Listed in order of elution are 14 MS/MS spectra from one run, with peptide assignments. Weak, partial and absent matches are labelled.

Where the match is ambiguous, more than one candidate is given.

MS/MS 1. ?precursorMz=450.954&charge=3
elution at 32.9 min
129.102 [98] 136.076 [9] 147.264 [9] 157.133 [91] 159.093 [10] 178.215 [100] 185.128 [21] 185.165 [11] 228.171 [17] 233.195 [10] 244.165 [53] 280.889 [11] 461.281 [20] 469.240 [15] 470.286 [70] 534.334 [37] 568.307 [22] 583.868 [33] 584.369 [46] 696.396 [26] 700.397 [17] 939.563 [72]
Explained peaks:
- 244.17: y(2)
- 939.56: y(7)
- 470.29: y(7)^2
- 534.33: y(8)^2
- 583.87: y(9)^2
- 185.13: b(2)
- 129.10: y(1)-18
- 461.28: y(7)-18^2
- 157.13: a(2)
- 228.17: int(VK)
- 568.31: int(EVK(+114.04)P)
- 584.37: y(9)^2 13C
Possible sequences:
#1 ALVKPKEVK(+114.04)PK, probability 0.60
#2 ALVKPK(+114.04)EVKPK, probability 0.30

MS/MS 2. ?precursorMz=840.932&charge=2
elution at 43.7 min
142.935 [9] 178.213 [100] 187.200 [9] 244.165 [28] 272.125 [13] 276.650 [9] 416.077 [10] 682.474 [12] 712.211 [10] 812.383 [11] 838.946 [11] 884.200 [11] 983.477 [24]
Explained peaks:
- 244.17: y(2)
- 983.48: y(10)
- 272.13: b(3)
Possible sequences:
#1 AAELAK(+114.04)GQGPGEVDPK, probability 0.60

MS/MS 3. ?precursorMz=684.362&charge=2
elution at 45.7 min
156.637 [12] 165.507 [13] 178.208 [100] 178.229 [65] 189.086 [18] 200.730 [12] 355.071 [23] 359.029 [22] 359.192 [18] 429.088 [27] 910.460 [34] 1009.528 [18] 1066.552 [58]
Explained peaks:
- 910.46: y(7)
- 1009.53: y(8)
- 1066.55: y(9)
- 189.09: b(2)
- 359.19: b(4)
Possible sequences:
#1 STIGVDGSVYK(+114.04)K, probability 0.80
#2 STIGVDGSVYKK(+114.04), probability 0.10

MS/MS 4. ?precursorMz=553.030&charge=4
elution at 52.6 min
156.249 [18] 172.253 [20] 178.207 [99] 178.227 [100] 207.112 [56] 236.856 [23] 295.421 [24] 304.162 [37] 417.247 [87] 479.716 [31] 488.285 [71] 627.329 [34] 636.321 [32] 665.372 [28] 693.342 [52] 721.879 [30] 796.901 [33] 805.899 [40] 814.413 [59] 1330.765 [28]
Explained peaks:
- 304.16: y(2)
- 417.25: y(3)
- 488.29: y(4)
- 636.32: y(11)^2
- 693.34: y(12)^2
- 814.41: y(13)^2
- 796.90: b(13)^2
- 805.90: y(13)-17^2
- 207.11: a(2)
Possible sequences:
#1 FSAYIK(+114.04)NSRPEANEALER, probability 0.90
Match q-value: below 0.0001
Residues the ladder does not order: F1-I5, S8-N13, E17-R18

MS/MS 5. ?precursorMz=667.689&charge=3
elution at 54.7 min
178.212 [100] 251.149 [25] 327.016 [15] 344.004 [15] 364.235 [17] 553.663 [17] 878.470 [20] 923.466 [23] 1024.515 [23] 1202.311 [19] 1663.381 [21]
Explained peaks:
- 923.47: y(7)
- 1024.52: y(8)
- 251.15: b(2)
- 364.24: b(3)
- 878.47: b(9)
Possible sequences:
#1 LHILASGADVTSANAK(+114.04)YR, probability 0.90
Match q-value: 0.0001
Residues the ladder does not order: L1-H2, L4-D9, S12-R18

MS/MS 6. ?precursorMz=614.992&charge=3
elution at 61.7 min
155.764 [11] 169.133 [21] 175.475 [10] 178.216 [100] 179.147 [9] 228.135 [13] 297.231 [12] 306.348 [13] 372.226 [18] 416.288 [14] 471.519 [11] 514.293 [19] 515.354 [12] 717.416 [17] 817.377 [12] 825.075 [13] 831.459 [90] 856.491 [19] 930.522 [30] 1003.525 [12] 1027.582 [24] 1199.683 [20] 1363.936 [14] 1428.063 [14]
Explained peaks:
- 372.23: y(4)
- 856.49: y(7)
- 1199.68: y(10)
- 228.14: b(2)
Possible sequences:
#1 VQEAESPVFK(+114.04)ELPGAK, probability 0.90
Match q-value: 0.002
Residues the ladder does not order: V1-Q2, E3-S6, P7-F9, K10-L12, P13-K16

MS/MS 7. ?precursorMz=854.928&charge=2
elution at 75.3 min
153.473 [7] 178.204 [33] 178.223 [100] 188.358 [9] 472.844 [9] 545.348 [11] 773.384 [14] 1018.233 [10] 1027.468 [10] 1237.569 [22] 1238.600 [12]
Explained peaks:
- 773.38: y(6)
- 1237.57: y(9)
Possible sequences:
#1 SLTAVFMWPGK(+114.04)DSR, probability 0.60

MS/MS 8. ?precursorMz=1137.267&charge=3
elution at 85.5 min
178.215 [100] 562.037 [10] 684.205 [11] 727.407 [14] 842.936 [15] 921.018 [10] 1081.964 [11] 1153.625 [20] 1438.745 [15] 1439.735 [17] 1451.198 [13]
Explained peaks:
- 727.41: y(6)
- 1153.63: y(10)
- 1438.75: y(13)
Possible sequences:
#1 ILESLK(+114.04)NMTVEQLLTGSPTSPTVEPEKPTR, probability 0.60

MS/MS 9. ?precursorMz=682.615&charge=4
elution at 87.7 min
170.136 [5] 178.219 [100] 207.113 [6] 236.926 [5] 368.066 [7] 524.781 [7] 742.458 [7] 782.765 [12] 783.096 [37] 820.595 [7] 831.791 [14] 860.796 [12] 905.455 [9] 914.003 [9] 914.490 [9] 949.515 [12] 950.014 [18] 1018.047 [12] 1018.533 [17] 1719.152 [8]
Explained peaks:
- 742.46: y(6)
- 914.00: y(15)^2
- 949.52: y(16)^2
- 1018.05: y(17)^2
- 782.77: y(20)^3
- 831.79: y(21)^3
- 860.80: y(22)^3
- 207.11: a(2)
- 950.01: y(16)^2 13C
Possible sequences:
#1 FSFPTIHAIWSRPESTQVQNILR, probability 0.90
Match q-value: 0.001
Residues the ladder does not order: P4-I6, I9-Q17, V18-R23

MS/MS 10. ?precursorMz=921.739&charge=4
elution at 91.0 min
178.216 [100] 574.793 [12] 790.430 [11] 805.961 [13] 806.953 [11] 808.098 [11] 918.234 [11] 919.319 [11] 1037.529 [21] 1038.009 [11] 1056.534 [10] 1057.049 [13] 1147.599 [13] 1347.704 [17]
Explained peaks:
- 790.43: y(7)
- 1147.60: y(9)
- 1347.70: y(11)
- 1037.53: y(17)^2
- 805.96: b(14)^2
Possible sequences:
#1 KLSQERPGVLLNQFPC(+57.02)ENLLTVK(+114.04)DC(+57.02)LASIAR, probability 0.60

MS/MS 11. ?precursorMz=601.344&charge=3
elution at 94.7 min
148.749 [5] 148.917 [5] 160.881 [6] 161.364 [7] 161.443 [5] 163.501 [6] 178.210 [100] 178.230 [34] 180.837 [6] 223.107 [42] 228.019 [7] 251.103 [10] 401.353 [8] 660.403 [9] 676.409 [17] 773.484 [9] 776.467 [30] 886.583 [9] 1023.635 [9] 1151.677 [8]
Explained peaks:
- 660.40: y(6)
- 773.48: y(7)
- 886.58: y(8)
- 1023.64: y(9)
- 1151.68: y(11)
- 676.41: y(13)^2
- 776.47: y(15)^2
- 251.10: b(2)
- 223.11: a(2)
Possible sequences:
#1 SYSISIGAHLLTLLSAR, probability 0.90
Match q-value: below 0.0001
Residues the ladder does not order: S1-Y2, S3-I4, S5-I6, G7-A8, T12-R17

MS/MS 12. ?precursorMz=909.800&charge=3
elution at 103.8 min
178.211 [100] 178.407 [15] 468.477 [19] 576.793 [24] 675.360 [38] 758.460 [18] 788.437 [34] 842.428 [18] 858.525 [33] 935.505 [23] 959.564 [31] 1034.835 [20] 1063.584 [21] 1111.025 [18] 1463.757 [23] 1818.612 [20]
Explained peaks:
- 675.36: y(6)
- 788.44: y(7)
- 935.51: y(8)
- 1063.58: y(9)
- 576.79: b(10)^2
Possible sequences:
#1 AVFWHSSTHVLGAAAEQFLGAVLC(+57.02)R, probability 0.60

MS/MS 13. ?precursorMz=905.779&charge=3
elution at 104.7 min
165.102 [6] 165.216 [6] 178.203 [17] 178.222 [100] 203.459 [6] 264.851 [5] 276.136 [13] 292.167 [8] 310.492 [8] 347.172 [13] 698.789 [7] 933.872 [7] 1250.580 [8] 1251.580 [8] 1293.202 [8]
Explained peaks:
- 1250.58: y(10)
- 276.14: b(2)
- 347.17: b(3)
- 1251.58: y(10) 13C
Possible sequences:
#1 FQALC(+57.02)NLYGAITIAQAM(+15.99)IFC(+57.02)HTR, probability 0.60

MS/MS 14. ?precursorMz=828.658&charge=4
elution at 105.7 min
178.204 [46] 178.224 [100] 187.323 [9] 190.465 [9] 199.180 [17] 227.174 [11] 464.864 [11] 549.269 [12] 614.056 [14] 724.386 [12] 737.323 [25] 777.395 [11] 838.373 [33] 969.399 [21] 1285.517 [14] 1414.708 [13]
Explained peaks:
- 549.27: y(5)
- 737.32: y(7)
- 838.37: y(8)
- 969.40: y(9)
- 1285.52: y(12)
- 227.17: b(2)
- 199.18: a(2)
Possible sequences:
#1 LLDSSTVTHLFK(+114.04)ITENIGC(+57.02)VMTGMTADSR, probability 0.60

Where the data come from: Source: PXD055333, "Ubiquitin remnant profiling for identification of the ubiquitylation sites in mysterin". Biological source: Homo sapiens. Conditions of this sample: strain: HEK293T; material: cells; genotype: mysterin RING finger and RZ finger mutant (H4014N/H4509A) overexpression; extract: K-ε-GG ubiquitin remnant peptide enrichment. The digest was prepared with trypsin. Which instrument and fragmentation? Orbitrap Fusion Lumos and HCD.